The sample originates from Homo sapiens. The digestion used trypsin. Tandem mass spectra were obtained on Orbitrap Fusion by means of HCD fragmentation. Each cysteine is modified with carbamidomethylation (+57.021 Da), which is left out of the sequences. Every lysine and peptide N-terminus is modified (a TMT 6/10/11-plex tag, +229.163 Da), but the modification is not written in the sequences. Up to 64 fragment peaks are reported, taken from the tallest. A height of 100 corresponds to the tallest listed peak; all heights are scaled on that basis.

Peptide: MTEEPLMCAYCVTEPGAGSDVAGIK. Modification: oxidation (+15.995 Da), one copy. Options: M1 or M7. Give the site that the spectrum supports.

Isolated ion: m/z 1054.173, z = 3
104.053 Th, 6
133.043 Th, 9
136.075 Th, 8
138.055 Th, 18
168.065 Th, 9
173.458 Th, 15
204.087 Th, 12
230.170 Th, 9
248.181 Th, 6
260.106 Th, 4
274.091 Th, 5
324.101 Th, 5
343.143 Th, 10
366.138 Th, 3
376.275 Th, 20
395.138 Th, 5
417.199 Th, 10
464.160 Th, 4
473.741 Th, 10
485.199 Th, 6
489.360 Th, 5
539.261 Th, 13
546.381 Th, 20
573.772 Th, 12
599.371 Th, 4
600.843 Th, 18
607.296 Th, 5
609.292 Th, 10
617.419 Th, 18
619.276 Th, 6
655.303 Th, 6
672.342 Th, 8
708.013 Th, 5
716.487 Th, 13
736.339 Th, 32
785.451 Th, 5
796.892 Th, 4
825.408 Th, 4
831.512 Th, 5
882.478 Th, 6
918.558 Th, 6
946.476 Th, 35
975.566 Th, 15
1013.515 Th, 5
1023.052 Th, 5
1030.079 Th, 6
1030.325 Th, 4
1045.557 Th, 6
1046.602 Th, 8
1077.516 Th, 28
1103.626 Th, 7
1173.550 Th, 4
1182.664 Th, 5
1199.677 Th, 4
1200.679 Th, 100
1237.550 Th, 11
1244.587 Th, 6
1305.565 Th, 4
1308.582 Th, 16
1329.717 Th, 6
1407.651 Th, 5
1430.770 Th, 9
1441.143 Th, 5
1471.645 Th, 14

Localization to M1 is in line with b3 at 607.296, b4 at 736.339 and b6 at 946.476; localization to M7 is not. The modified residue is M1: M[+15.9949]TEEPLMCAYCVTEPGAGSDVAGIK.

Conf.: confident
Fragment annotation: y11 at 1200.679; b6 at 946.476; b4 at 736.339; b7 at 1077.516; y1 at 376.275; y3 at 546.381; y4 at 617.419; y11++ at 600.843; b9 at 1308.582; y8 at 975.566; b10 at 1471.645; y5 at 716.487; b8 at 1237.550; intact tag at 230.170; y13 at 1430.770; imm C(cam) at 133.043; b4-CH4SO at 672.342; y9 at 1046.602; imm Y at 136.075; y10 at 1103.626; b6-CH4SO at 882.478; y12 at 1329.717; b9-CH4SO at 1244.587; int(PGAGSD) at 485.199; imm M at 104.053; b7-CH4SO at 1013.515; y6 at 831.512; int(CAY) at 395.138; y11-H2O at 1182.664; int(YC) at 324.101; y2 at 489.360; b3 at 607.296; b10-CH4SO at 1407.651; int(CV) at 260.106; b8-CH4SO at 1173.550